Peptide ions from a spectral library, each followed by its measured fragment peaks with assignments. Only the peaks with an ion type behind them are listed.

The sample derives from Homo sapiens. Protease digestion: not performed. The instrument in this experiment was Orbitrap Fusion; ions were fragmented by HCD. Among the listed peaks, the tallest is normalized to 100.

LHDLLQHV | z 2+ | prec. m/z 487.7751
84.044 ... 7 immonium Q-NH3; 86.096 ... 100 immonium L/I; 101.071 ... 6 immonium Q; 110.071 ... 76 immonium H; 118.086 ... 4 y1;
223.155 ... 8 a2; 237.134 ... 4 y2-H2O; 240.134 ... 4 b4++; 251.150 ... 30 b2; 255.145 ... 20 y2;
348.166 ... 7 b3-H2O; 365.195 ... 3 y3-H2O; 366.177 ... 19 b3; 383.204 ... 2 y3; 422.721 ... 3 y7-NH3++;
429.234 ... 6 b7++; 431.233 ... 15 y7++; 479.262 ... 13 b4; 496.289 ... 4 y4; 592.346 ... 3 b5;
609.374 ... 4 y5; 720.404 ... 4 b6; 724.397 ... 22 y6; 844.437 ... 4 y7-NH3; 861.465 ... 3 y7
Probability: 99%

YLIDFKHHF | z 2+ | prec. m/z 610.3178
86.096 ... 47 immonium L/I; 110.071 ... 70 immonium H; 120.081 ... 14 immonium F; 136.076 ... 100 immonium Y; 201.123 ... 5 int(ID-CO);
229.118 ... 6 int(ID); 247.130 ... 4 int(HH-CO); 249.160 ... 80 a2; 275.125 ... 19 int(HH); 276.172 ... 6 int(FK);
277.155 ... 39 b2; 285.135 ... 7 y2-H2O; 303.146 ... 41 y2; 342.202 ... 4 int(LID); 440.205 ... 24 y3;
472.243 ... 16 y7++; 527.776 ... 7 b8++; 528.257 ... 4 int(DFKH); 528.785 ... 8 y8++; 550.291 ... 5 y4-H2O;
568.298 ... 6 y4; 601.311 ... 9 p-H2O++; 601.811 ... 13 p-H2O++ 13C; 715.369 ... 20 y5; 830.393 ... 33 y6;
899.477 ... 12 b7-H2O; 943.477 ... 37 y7; 1056.556 ... 6 y8
Probability: 99%

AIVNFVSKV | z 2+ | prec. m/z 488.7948
84.081 ... 16 immonium K-NH3; 86.096 ... 99 immonium L/I; 100.076 ... 3 y1-H2O; 118.086 ... 13 y1; 120.081 ... 13 immonium F;
157.134 ... 100 a2; 169.097 ... 3 int(VS-H2O); 185.129 ... 58 b2; 185.165 ... 3 int(IV-CO); 186.124 ... 3 int(VN-CO);
187.108 ... 2 int(VS); 198.124 ... 4 int(SK-H2O); 213.160 ... 2 int(IV); 214.119 ... 28 int(VN); 216.134 ... 23 int(SK);
229.155 ... 2 y2-NH3; 234.124 ... 12 int(NF-CO); 246.181 ... 14 y2; 262.119 ... 9 int(NF); 284.197 ... 12 b3;
315.203 ... 6 y3-H2O; 316.166 ... 4 int(FVS-H2O); 333.214 ... 25 y3; 334.177 ... 2 int(FVS); 361.188 ... 24 int(VNF);
396.735 ... 11 y7++; 421.744 ... 2 b8-NH3++; 430.256 ... 21 b8++; 432.282 ... 14 y4; 448.220 ... 3 int(NFVS);
460.256 ... 4 int(VNFV); 462.272 ... 2 int(FVSK); 479.787 ... 8 p-H2O++; 528.283 ... 2 b5-NH3; 545.310 ... 6 b5;
579.351 ... 14 y5; 627.351 ... 3 b6-NH3; 644.377 ... 8 b6; 675.384 ... 5 y6-H2O; 676.374 ... 3 y6-NH3;
693.393 ... 41 y6; 713.397 ... 2 b7-H2O; 714.385 ... 2 b7-NH3; 731.409 ... 6 b7; 774.451 ... 2 y7-H2O;
775.438 ... 2 y7-NH3; 792.461 ... 83 y7; 859.503 ... 15 b8
Probability: 99%